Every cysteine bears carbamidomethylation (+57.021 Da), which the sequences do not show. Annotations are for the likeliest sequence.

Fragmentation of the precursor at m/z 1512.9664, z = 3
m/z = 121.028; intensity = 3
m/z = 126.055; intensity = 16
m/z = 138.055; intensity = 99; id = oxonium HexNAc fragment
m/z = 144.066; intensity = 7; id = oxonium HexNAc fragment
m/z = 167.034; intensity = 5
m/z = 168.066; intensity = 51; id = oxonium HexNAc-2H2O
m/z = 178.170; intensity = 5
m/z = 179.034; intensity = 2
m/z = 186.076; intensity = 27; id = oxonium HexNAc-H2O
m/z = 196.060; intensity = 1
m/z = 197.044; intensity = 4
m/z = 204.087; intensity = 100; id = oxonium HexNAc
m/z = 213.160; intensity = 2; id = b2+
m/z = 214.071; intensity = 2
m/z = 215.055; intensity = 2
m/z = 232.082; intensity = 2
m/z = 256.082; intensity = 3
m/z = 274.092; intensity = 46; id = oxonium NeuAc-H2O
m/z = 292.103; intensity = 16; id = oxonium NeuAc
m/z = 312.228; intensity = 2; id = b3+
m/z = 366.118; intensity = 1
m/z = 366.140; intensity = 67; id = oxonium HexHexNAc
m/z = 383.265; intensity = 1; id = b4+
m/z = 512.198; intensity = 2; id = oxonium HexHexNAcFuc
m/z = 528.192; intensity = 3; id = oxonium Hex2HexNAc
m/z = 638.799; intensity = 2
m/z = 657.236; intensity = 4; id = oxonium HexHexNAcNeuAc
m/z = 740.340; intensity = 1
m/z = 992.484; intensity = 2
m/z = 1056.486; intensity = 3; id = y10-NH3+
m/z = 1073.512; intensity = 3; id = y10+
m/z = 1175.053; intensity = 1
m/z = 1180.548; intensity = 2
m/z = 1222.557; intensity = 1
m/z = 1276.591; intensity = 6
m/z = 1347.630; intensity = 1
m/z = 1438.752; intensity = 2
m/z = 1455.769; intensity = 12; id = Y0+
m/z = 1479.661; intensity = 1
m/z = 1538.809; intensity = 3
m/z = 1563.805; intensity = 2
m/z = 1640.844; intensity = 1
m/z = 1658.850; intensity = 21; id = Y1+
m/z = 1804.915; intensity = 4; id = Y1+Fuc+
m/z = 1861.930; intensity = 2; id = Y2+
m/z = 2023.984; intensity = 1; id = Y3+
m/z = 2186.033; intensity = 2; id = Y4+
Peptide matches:
  VLVAPPSEEAN[Glycan:HexNAc6Hex7Fuc1NeuAc2]TTK (confidence 90%)
Modified residues: an N-glycan of composition HexNAc6Hex7Fuc1NeuAc2 on N11
Elemental formula: C181H298N24O108
Calculated mass: 4535.8564 Da
Explained intensity: 87%
Backbone bonds with an ion: 3 of 13
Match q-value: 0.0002
Protein: Excitatory amino acid transporter 2 (Slc1a2, P43006)
Protein positions: 195-208
Organism: Mus musculus
Measured neutral mass: 4535.877 Da
Residues whose order the peaks leave open: V1-L2, P5-K14

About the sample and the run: Sample conditions: organism: Mus musculus; material: brain; treatment: untreated; extract: C18 desalting, MAX then HILIC glycopeptide enrichment. Proteins were cut into peptides with trypsin. The instrument was Orbitrap Fusion Lumos, and the fragmentation method was HCD.